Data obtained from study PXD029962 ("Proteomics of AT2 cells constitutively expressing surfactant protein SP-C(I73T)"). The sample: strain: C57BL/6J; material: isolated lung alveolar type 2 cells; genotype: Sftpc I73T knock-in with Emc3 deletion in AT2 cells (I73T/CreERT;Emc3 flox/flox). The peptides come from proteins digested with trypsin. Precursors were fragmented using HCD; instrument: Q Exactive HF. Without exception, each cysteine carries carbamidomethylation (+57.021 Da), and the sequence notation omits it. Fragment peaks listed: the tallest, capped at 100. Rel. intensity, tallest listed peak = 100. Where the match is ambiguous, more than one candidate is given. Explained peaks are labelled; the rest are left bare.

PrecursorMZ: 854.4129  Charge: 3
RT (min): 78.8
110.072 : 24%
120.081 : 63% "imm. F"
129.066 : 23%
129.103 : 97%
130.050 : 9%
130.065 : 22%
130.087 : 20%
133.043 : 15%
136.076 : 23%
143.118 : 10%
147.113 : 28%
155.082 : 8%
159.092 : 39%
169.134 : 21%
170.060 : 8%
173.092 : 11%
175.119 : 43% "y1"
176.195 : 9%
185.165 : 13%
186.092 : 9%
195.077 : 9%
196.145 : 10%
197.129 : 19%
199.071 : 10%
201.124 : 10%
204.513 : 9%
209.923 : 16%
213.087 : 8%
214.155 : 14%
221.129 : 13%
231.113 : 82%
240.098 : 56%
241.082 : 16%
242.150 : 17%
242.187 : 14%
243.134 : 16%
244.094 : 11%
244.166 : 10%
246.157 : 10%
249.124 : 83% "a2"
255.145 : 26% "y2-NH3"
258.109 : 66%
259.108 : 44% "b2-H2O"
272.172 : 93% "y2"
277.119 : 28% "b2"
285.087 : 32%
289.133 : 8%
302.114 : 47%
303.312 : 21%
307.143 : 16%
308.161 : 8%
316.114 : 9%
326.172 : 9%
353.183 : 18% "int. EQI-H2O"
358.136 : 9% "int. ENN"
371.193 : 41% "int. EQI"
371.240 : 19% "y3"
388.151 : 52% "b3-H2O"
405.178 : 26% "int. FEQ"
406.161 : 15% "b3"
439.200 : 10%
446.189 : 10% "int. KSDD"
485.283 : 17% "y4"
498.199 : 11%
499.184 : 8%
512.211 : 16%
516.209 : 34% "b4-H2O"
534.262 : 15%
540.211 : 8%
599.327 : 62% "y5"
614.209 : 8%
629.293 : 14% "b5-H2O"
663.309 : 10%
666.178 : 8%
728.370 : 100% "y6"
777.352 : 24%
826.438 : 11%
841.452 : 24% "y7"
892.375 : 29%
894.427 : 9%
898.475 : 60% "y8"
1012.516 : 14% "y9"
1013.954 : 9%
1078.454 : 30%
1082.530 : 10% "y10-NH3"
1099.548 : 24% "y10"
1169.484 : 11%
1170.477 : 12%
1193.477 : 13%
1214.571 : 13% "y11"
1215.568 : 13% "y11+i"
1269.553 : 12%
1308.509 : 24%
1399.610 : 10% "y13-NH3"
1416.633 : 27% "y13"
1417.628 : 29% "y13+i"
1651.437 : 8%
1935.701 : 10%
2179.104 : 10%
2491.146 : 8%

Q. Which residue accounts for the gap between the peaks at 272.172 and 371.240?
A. A difference of 99.068 is observed; it matches valine (V), residue mass 99.068.

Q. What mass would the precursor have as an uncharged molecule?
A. Subtract 1.00728 from the m/z and multiply the result by 3: 2560.217 Da.

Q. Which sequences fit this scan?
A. EFEQIEQLKSDDSNGIENNVPR
How sure: 99%
Further peaks fit a co-eluting peptide: WDVDDWDNENSSAR, charge 2, m/z 854.85; its peaks: y2 246.157, b2 302.114, y5 534.262, y6 663.309, y7 777.352, y8 892.375, y9 1078.454, y10 1193.477, y11 1308.509